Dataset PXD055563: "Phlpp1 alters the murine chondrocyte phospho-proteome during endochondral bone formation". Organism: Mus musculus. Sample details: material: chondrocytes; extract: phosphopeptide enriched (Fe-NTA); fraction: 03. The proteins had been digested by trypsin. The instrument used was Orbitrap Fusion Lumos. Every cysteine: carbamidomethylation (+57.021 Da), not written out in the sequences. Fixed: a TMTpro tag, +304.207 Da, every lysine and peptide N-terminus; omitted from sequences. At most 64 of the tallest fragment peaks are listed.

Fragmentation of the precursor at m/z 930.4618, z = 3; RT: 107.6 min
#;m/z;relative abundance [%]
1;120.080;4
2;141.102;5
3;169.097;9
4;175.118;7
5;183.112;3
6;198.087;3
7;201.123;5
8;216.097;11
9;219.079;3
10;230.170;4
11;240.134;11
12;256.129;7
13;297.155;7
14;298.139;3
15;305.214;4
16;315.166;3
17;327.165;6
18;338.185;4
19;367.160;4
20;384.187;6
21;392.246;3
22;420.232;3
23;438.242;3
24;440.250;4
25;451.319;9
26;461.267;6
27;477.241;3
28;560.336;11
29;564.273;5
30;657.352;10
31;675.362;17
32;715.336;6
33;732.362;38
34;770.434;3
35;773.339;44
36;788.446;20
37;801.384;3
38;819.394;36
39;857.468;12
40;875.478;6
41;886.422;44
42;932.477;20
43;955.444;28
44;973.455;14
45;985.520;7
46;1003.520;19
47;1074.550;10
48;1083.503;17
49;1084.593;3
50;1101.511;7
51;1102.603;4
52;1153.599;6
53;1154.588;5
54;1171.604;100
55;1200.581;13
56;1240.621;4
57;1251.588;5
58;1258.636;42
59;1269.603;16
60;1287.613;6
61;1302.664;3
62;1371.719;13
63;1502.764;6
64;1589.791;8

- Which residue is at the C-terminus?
  Arginine, R.

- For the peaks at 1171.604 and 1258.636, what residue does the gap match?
  The gap equals 87.032 and corresponds to serine (S), which has a residue mass of 87.032.

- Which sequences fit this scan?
  SS[+79.9663]VDLSQVSMLSPAALSPASSSQR
Reliability: 0.98

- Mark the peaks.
  1171.604 y12
773.339 b4
886.422 b5
1258.636 y13
732.362 y7
819.394 y8
955.444 b6-H2O
788.446 b5-H3PO4
932.477 y9
1003.520 y10
675.362 b4-H3PO4
1083.503 b7-H2O
1269.603 b9-H2O
973.455 b6
1371.719 y14
1200.581 b8
240.134 internal PAA
216.097 internal SQ
560.336 b3-H3PO4
1074.550 y11
169.097 internal PA
1589.791 y16
175.118 y1
256.129 internal SPA
297.155 internal SQV-H2O
1101.511 b7
461.267 b2-H3PO4
715.336 y7-NH3
1287.613 b9
875.478 b6-H3PO4
327.165 internal SPAA
1502.764 y15
1153.599 y12-H2O
201.123 internal LS
564.273 y5
141.102 internal PA-CO
1240.621 y13-H2O
440.250 internal PAALS
1102.603 b8-H3PO4
305.214 cleaved tag
219.079 internal SM
183.112 internal LS-H2O
392.246 b1
198.087 internal SQ-H2O
801.384 y8-H2O
315.166 internal SQV
477.241 y4